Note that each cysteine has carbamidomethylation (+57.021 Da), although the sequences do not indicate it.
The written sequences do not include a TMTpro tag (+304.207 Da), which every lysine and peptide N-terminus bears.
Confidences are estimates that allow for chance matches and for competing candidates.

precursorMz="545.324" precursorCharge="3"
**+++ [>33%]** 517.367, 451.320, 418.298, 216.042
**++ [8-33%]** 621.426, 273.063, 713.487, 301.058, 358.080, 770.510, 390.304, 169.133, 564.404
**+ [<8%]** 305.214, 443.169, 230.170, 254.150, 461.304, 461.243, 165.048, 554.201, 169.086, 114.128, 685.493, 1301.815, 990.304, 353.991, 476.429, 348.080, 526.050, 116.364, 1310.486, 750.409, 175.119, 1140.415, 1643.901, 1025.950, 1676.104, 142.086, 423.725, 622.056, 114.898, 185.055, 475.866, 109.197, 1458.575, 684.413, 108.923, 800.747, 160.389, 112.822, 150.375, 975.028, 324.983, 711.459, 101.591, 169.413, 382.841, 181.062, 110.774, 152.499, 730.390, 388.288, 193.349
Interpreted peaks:
451.320: y1 +K
564.404: y2 +I
621.426: y3 +G
461.243: y5²⁺ +GY[+79.9663]
418.298: b1 +L
517.367: b2 +V
713.487: b4 +PV
770.510: b5 +G
390.304: a1
685.493: a4
254.150: internal-PVG
273.063: internal-GY[+79.9663]-CO
301.058: internal-GY[+79.9663]
358.080: internal-GY[+79.9663]G
554.201: internal-PVGY[+79.9663]G
216.042: Imm-Y(ph)
305.214: whole tag
Leading candidate: LVPVGY[+79.9663]GIK
Conf.: 99%
Mods: phosphorylation on Y6
Backbone bonds with an ion: 7 of 8
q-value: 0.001
Source protein: Elongation factor 1-beta (EEF1B2, P24534)
Location: 177-185
Taxon: Homo sapiens
Order not fixed by the main ion series: P3-V4

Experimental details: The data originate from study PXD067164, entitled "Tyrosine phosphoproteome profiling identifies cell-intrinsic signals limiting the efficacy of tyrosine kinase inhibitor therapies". The sample comes from Homo sapiens. Proteolysis: trypsin. Fragment spectra were generated by HCD and measured on Orbitrap Exploris 480.